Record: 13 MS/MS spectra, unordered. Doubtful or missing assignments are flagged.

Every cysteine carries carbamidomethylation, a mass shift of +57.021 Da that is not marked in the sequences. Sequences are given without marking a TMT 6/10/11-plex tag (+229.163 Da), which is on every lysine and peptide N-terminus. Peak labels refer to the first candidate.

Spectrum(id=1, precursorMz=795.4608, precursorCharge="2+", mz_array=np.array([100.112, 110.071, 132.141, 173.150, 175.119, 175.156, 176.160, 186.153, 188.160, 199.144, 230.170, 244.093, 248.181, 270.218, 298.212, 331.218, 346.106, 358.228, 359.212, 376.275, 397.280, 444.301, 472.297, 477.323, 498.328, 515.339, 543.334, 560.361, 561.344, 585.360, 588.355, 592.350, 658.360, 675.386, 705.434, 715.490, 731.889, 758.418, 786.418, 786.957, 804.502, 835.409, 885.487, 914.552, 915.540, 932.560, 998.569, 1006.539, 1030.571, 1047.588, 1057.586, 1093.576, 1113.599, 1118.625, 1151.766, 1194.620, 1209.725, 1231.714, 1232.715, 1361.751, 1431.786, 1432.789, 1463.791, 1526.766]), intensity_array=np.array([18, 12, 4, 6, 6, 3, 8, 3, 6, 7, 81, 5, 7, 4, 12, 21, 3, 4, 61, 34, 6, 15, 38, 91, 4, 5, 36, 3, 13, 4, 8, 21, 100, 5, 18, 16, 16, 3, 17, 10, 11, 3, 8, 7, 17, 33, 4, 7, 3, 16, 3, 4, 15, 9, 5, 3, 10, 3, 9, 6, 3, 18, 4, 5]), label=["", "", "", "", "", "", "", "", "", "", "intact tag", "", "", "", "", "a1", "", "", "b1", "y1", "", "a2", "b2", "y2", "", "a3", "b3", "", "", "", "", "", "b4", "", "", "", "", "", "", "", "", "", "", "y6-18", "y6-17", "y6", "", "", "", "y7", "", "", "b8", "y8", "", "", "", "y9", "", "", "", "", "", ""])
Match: EIADELNVTK
Chance of being right: 0.85
Intensity explained: 62%
Residues whose order the peaks leave open: E5-V8

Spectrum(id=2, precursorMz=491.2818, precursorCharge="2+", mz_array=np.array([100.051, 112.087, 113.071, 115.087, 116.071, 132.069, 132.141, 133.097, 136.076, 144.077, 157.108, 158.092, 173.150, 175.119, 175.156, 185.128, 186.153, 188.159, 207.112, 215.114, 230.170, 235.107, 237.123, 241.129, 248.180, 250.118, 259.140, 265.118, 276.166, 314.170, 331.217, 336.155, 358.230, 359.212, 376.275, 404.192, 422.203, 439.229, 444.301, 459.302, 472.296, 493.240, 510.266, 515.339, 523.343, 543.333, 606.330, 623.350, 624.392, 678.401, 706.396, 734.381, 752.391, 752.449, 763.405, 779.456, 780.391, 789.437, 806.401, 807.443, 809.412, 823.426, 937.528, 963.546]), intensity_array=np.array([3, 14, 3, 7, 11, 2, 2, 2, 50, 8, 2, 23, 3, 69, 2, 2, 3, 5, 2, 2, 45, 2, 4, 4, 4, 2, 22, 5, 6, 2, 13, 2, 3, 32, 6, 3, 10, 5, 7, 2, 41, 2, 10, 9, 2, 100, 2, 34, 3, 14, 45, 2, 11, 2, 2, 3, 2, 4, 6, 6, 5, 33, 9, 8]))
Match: no peptide assigned

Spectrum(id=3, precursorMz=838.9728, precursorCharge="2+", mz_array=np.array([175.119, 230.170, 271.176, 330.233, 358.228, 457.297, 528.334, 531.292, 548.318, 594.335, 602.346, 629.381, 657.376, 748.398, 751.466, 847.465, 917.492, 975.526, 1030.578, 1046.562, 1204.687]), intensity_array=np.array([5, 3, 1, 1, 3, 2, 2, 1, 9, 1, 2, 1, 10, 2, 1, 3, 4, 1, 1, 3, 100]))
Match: unidentified

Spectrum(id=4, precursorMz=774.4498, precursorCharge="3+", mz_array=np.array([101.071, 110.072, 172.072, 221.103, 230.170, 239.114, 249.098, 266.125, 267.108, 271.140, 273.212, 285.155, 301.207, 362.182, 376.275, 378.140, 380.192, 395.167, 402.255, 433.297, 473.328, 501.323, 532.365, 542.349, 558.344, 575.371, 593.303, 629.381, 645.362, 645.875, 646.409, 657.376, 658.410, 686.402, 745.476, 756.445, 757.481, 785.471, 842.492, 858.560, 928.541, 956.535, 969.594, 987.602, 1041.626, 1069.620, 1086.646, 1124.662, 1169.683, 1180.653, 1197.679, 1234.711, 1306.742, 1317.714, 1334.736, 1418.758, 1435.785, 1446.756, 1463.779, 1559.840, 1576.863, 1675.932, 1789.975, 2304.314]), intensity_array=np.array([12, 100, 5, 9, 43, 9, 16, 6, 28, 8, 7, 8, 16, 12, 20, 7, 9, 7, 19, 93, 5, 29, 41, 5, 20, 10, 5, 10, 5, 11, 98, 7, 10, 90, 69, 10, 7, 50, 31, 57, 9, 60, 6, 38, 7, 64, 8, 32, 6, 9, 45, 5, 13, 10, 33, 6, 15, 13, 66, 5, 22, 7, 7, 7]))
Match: unassigned

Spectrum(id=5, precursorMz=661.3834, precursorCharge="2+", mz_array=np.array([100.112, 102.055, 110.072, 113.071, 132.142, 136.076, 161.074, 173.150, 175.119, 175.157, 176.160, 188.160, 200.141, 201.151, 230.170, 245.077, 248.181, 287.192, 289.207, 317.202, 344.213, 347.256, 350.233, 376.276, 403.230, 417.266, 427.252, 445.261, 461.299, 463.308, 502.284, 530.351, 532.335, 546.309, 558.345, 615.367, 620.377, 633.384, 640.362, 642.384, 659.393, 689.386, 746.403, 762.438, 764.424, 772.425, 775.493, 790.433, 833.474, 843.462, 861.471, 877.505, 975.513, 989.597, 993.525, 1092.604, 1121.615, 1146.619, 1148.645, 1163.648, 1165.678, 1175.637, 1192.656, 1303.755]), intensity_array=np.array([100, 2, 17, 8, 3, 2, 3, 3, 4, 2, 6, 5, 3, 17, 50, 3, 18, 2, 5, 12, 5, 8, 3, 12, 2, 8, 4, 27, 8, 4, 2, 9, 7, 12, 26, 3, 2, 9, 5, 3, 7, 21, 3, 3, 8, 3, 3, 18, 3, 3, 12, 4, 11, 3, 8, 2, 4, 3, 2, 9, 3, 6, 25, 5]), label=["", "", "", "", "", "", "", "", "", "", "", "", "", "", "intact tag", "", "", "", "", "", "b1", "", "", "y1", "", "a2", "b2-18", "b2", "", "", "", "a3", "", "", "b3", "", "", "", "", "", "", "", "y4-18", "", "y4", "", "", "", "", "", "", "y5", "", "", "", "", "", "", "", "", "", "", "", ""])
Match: NTLDCLK
Chance of being right: 0.50

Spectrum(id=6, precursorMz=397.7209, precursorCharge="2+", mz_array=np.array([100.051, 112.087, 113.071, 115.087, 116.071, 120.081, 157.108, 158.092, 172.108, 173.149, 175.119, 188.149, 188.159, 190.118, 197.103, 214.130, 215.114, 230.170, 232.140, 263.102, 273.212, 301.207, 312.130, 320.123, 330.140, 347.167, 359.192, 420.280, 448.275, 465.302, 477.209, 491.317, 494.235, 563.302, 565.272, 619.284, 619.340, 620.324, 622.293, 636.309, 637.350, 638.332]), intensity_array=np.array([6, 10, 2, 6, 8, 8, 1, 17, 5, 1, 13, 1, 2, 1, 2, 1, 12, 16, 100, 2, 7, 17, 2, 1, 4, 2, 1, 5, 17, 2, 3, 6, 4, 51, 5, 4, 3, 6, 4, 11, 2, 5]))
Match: no peptide assigned

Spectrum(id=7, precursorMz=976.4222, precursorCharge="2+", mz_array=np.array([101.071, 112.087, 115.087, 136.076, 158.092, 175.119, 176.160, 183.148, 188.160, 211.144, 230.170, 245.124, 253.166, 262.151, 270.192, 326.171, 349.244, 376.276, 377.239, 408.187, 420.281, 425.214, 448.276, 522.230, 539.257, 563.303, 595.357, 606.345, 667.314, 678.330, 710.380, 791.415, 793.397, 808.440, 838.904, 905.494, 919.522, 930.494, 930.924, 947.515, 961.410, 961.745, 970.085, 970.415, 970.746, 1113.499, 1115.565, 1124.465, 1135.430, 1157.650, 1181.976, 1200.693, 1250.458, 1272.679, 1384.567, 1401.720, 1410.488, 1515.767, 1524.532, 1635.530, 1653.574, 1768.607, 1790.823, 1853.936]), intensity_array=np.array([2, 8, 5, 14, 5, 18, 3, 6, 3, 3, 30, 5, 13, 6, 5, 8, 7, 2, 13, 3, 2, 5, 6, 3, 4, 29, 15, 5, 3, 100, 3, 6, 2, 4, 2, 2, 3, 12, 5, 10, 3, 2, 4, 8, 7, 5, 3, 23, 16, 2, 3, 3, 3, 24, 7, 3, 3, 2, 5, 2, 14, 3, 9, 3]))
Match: unassigned

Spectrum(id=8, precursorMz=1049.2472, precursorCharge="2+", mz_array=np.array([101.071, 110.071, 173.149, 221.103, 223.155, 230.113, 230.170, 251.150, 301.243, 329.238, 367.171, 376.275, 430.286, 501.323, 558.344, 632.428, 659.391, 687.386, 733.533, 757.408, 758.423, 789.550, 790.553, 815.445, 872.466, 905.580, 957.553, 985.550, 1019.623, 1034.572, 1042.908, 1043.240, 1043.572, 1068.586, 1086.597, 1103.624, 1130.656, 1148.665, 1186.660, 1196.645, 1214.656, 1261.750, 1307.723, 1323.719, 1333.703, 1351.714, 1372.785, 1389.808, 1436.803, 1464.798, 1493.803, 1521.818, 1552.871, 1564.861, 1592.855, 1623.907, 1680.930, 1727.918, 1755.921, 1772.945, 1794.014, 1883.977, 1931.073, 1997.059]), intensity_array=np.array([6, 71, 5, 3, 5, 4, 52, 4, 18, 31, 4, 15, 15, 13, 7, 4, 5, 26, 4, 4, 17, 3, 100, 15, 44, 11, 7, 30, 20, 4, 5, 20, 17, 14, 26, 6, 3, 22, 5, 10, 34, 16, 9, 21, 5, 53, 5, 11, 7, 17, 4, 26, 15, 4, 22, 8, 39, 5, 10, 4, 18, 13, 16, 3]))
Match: not identified

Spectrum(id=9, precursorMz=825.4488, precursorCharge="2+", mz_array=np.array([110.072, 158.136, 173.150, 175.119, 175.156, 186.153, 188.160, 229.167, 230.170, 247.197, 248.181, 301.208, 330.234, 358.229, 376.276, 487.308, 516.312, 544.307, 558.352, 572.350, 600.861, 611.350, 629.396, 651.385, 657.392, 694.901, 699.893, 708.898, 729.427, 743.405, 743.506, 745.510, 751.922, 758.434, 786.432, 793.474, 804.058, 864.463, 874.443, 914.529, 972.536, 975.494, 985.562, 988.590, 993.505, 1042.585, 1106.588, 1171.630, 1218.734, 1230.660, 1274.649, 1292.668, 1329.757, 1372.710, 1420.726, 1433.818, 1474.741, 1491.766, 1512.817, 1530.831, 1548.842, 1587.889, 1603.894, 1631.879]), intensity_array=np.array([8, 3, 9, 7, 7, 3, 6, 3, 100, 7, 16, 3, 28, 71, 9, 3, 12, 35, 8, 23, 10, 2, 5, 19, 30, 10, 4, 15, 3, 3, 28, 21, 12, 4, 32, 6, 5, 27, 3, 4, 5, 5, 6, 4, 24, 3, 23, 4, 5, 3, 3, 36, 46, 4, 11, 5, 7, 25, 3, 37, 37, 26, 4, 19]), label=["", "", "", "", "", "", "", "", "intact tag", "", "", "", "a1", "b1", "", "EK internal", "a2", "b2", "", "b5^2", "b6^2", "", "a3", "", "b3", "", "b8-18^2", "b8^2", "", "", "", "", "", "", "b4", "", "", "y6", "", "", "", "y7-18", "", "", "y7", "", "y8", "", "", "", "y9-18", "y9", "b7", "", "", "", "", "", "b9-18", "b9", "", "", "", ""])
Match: QWLEKGESNT
Chance of being right: 0.99
Intensity explained: 60%
Residues whose order the peaks leave open: none

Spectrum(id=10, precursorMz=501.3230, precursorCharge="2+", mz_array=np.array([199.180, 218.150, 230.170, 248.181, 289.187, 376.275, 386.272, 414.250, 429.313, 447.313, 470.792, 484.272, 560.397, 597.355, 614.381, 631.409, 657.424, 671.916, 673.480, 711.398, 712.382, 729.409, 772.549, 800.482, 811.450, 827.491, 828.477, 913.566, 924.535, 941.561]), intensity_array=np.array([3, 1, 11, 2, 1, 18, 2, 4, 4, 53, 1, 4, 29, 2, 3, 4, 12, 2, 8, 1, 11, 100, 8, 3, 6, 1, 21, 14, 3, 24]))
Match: not identified

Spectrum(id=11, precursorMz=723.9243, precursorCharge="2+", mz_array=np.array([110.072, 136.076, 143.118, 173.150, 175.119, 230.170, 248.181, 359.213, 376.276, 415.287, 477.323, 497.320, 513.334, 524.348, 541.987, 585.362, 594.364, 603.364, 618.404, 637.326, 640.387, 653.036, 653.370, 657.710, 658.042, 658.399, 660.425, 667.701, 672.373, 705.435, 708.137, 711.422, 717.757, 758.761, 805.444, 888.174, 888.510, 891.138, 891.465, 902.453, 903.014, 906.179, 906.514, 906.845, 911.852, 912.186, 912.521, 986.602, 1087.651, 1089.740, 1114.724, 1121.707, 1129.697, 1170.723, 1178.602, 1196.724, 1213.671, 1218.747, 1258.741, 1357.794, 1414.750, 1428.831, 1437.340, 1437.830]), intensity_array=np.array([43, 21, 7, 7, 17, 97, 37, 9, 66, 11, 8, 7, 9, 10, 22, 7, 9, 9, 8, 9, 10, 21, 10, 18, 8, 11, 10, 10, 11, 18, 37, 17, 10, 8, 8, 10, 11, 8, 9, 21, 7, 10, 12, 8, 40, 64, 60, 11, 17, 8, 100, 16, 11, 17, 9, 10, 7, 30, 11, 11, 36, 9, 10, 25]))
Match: no peptide assigned

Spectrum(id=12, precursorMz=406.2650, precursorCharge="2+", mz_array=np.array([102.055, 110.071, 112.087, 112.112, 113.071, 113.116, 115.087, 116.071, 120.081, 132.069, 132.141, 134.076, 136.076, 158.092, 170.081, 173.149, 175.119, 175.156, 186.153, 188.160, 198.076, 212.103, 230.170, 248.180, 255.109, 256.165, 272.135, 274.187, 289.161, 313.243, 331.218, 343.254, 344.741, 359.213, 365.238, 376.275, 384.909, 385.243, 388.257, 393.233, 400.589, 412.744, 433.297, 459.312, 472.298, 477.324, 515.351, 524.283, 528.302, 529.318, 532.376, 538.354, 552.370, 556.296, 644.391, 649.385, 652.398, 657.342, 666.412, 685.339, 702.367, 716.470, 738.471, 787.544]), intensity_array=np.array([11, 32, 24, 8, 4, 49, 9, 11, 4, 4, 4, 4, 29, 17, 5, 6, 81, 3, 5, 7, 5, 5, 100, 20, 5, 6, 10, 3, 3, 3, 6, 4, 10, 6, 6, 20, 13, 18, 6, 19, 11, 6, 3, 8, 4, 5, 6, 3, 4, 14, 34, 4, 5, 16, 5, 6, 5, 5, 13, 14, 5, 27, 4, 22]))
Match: unassigned

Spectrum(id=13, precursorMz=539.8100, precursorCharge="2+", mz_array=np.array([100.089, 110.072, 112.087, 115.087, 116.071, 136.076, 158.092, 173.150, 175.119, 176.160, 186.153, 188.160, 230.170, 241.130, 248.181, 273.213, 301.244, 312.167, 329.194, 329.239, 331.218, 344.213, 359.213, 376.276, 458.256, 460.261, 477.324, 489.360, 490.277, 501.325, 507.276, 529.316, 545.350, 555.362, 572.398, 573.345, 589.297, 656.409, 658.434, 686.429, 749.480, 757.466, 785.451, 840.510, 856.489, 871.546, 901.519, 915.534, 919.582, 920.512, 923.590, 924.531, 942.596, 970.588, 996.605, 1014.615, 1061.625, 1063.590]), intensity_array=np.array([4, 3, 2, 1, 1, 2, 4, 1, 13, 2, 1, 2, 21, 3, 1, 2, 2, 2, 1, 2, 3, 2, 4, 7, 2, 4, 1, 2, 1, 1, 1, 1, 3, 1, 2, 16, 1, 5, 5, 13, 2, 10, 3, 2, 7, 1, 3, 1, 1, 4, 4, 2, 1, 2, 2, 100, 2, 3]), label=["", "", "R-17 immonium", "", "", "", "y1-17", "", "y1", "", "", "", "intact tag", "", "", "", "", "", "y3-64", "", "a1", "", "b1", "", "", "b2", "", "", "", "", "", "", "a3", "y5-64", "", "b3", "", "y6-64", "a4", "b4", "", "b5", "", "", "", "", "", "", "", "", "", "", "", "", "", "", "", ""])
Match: ETLIAM[Oxidation]R
Chance of being right: 0.80

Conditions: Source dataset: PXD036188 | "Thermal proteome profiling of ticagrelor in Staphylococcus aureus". Sample from Staphylococcus aureus. Enzymatic digestion was performed using trypsin. Acquisition was done on Q Exactive.